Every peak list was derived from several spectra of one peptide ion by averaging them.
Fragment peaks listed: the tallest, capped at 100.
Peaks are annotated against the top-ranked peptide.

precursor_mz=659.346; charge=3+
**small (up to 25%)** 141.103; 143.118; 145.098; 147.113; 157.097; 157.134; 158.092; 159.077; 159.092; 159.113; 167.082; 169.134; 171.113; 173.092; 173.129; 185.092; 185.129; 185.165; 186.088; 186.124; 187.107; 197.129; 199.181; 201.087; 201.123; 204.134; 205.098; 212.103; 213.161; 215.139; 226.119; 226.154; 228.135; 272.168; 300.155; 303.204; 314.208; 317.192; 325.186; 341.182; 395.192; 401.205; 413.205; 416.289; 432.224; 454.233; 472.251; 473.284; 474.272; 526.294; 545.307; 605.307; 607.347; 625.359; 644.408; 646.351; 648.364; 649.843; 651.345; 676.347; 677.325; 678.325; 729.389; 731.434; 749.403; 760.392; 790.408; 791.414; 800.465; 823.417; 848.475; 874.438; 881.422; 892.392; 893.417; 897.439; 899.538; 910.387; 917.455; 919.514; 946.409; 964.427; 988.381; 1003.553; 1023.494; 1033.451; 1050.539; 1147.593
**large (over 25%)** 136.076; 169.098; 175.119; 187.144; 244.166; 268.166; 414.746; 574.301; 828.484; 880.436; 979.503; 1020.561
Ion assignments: 147.113: y1, 158.092: b2++, 159.092: Imm-W, 186.124: y2-H2O, 187.107: y2-NH3, 204.134: y2, 303.204: y3, 414.746: y8++, 416.289: y4, 644.408: y6, 729.389: y13-H2O++, 731.434: y7, 828.484: y8, 946.409: b7-H2O, 964.427: b7
Shortlist:
1) WKEGEAT(+162.05)LAPSLDLVGK (confidence 99%)
Formula: C88H142N20O31
Share of listed intensity explained: 19%
Cleavages seen: 9 of 16
Protein: Alkyl hydroperoxide reductase C (ahpC, P0AE08)
Residues: 170-186
Species: Escherichia coli

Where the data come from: The sample derives from Escherichia coli. Fragmentation technique: HCD.